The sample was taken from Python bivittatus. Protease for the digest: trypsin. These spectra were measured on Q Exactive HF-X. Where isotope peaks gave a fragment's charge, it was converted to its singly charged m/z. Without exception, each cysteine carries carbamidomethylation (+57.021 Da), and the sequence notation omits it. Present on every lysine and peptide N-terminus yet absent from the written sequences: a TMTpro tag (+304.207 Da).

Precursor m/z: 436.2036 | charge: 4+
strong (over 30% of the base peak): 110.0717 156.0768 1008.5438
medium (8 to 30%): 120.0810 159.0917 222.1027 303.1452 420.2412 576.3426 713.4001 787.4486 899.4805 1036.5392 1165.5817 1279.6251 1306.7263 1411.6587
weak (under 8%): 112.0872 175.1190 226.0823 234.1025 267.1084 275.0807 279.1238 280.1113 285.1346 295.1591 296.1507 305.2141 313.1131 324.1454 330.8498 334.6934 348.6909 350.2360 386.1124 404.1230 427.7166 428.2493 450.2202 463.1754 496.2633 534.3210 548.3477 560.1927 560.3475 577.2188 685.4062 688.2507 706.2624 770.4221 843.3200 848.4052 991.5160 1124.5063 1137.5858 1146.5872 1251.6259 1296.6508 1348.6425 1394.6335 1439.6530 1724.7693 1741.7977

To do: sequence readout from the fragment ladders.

Precursor m/z 436.2036 at 4+ works out to 1740.785 Da neutral mass.

y ladder, read from the C-terminal end, beginning with water plus a proton (19.018):
y1 156.0768: +137.0590 = H
y2 303.1452: +147.0684 = F
y3 463.1754: +160.0302 = C(+57.02)
y4 577.2188: +114.0434 = N
y5 706.2624: +129.0436 = E
y6 843.3200: +137.0576 = H
Remaining mass between the last y ion and MH+: 898.47 = a gap of unknown composition

The b series is read from the N-terminus and starts from a proton (1.007):
b1 420.2412: +419.2339 = D with the terminal +304.21
b2 576.3426: +156.1014 = R
b3 713.4001: +137.0575 = H
b4 899.4805: +186.0804 = W
b5 1036.5392: +137.0587 = H
b6 1165.5817: +129.0425 = E
b7 1279.6251: +114.0434 = N
b8 1439.6530: +160.0279 = C(+57.02)
What remains between the final b ion and the whole peptide (MH+, less water)? 284.13 = a gap (could be F + H, in either order)

Sequence matched: DRHWHENCFH (theoretical mass 1740.786 Da).

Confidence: very strong
Interpreted peaks: 110.0717: immonium H, 112.0872: immonium R-NH3, 120.0810: immonium F, 156.0768: y1+, 159.0917: immonium W, 267.1084: internal HE, 275.0807: internal NC, 285.1346: y2-H2O+, 296.1507: internal HW-CO, 303.1452: y2+, 305.2141: tag ion, 324.1454: internal HW, 348.6909: b3-NH3++, 386.1124: internal ENC-H2O, 404.1230: internal ENC, 420.2412: b1+, 463.1754: y3+, 548.3477: a2+, 560.1927: y4-NH3+, 576.3426: b2+, 577.2188: y4+, 685.4062: a3+, 688.2507: y5-H2O+, 706.2624: y5+, 713.4001: b3+, 843.3200: y6+, 899.4805: b4+, 1008.5438: a5+, 1036.5392: b5+, 1137.5858: a6+, 1165.5817: b6+, 1251.6259: a7+, 1279.6251: b7+, 1411.6587: a8+, 1439.6530: b8+, 1741.7977: precursor+